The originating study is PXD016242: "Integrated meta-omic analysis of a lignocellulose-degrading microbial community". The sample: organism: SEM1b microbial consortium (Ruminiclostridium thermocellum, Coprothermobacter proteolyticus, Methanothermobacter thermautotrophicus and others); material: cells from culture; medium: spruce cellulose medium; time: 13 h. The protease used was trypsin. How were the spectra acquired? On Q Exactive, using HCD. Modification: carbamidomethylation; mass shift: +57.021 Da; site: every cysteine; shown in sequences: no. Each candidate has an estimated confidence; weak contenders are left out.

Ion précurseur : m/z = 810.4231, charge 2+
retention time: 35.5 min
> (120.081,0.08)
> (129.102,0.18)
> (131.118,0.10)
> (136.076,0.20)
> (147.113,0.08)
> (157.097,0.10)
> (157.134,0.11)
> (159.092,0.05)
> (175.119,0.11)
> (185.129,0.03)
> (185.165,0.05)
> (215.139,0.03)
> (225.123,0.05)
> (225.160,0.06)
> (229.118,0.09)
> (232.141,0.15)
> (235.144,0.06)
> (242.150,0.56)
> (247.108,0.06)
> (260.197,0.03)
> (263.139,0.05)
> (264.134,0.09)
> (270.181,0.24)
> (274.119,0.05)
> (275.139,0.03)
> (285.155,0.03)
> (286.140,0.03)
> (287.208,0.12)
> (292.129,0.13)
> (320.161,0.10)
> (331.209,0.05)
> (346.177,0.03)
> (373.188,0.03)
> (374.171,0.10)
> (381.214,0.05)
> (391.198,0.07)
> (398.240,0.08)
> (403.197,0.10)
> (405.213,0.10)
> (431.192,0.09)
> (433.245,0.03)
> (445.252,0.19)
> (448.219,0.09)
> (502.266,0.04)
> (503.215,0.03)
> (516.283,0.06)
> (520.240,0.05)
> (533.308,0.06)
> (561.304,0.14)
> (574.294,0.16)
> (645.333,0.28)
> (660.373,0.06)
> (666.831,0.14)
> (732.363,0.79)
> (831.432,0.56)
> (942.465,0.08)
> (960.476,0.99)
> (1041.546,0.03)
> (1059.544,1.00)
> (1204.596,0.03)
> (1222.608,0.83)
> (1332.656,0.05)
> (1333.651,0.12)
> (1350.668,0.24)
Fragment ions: 175.119 = y1, 232.141 = y2, 331.209 = y3, 445.252 = y4, 574.294 = y5, 645.333 = y6, 732.363 = y7, 831.432 = y8, 960.476 = y9, 1059.544 = y10, 1222.608 = y11, 1350.668 = y12, 157.097 = b2, 270.181 = b3, 398.240 = b4, 561.304 = b5, 660.373 = b6, 942.465 = y9-H2O, 1204.596 = y11-H2O, 1332.656 = y12-H2O, 666.831 = y12-H2O 2+, 381.214 = b4-NH3, 129.102 = a2, 533.308 = a5, 229.118 = internal VE, 235.144 = internal YV-CO, 242.150 = internal IQ, 263.139 = internal YV, 264.134 = internal QY-CO, 292.129 = internal QY, 391.198 = internal QYV, 405.213 = internal IQY, 520.240 = internal QYVE, 136.076 = imm. Y
Suggested sequence: GVIQYVEVSAENVGR
Estimated probability: 99%
Formula: C70H114N20O24
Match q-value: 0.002
Protein's organism: Acetivibrio thermocellus